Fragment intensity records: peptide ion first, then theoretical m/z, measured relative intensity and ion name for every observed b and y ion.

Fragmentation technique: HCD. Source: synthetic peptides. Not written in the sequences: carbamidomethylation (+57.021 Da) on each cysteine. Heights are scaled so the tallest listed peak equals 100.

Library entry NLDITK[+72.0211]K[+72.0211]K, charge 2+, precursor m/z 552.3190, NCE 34
147.113 31 y1
228.134 66 b2
343.161 26 b3
347.229 66 y2
547.345 45 y3
648.393 85 y4
757.409 5 b6
761.477 57 y5
876.504 100 y6
989.588 8 y7

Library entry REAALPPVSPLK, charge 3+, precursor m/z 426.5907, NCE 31
147.113 48 y1
214.616 1 b4++
260.197 15 y2
319.685 2 b6++
320.705 19 y6++
357.188 14 b3
357.250 15 y3
369.231 36 y7++
428.225 46 b4
444.282 13 y4
461.261 5 b9++
541.309 100 b5
543.350 1 y5
640.403 56 y6
737.456 27 y7

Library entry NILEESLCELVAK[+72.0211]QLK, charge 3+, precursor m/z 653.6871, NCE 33
147.113 15 y1
228.134 38 b2
260.197 8 y2
330.208 3 y5++
341.218 16 b3
379.742 5 y6++
388.255 16 y3
588.372 39 y4
599.304 11 b5
659.409 100 y5
680.879 3 y11++
686.336 12 b6
758.477 81 y6
799.420 5 b7
809.921 11 y13++
871.561 31 y7
1000.604 27 y8

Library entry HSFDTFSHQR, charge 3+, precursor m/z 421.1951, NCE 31
175.119 36 y1
220.622 22 y3++
225.098 44 b2
264.138 31 y4++
294.624 5 b5++
303.178 34 y2
337.672 10 y5++
372.167 3 b3
388.196 22 y6++
411.674 1 b7++
440.236 54 y3
445.709 11 y7++
480.204 1 b8++
487.194 41 b4
519.244 6 y8++
527.268 100 y4
562.760 14 y9++
588.241 33 b5
674.337 28 y5
735.310 4 b6
775.385 12 y6
822.342 7 b7
890.411 13 y7
959.401 1 b8

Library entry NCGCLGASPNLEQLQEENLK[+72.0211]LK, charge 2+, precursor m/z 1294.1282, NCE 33
147.113 11 y1
260.197 21 y2
275.081 17 b2
332.102 100 b3
460.313 62 y3
492.133 41 b4
573.397 19 y4
605.217 11 b5
662.238 5 b6
687.440 33 y5
733.276 6 b7
816.483 30 y6
884.478 7 y14++
945.525 41 y7
1073.584 38 y8
1186.668 37 y9
1314.726 27 y10
1443.769 31 y11
1556.853 16 y12
1670.896 5 y13
1767.949 48 y14
1854.981 19 y15
1983.039 14 y17

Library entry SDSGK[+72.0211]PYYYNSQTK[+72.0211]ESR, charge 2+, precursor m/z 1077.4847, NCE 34
175.119 12 y1
203.066 5 b2
262.151 13 y2
290.098 6 b3
347.120 2 b4
391.194 6 y3
547.236 9 b5
591.310 5 y4
692.357 9 y5
804.370 3 y12++
807.352 2 b7
820.416 6 y6
904.429 2 y13++
907.448 16 y7
1021.491 22 y8
1184.554 39 y9
1347.618 29 y10
1510.681 10 y11
1563.660 2 b13
1607.734 100 y12

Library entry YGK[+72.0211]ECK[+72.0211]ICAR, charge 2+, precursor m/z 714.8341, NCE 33
175.119 87 y1
246.156 22 y2
355.644 13 b5++
421.208 100 b3
550.251 12 b4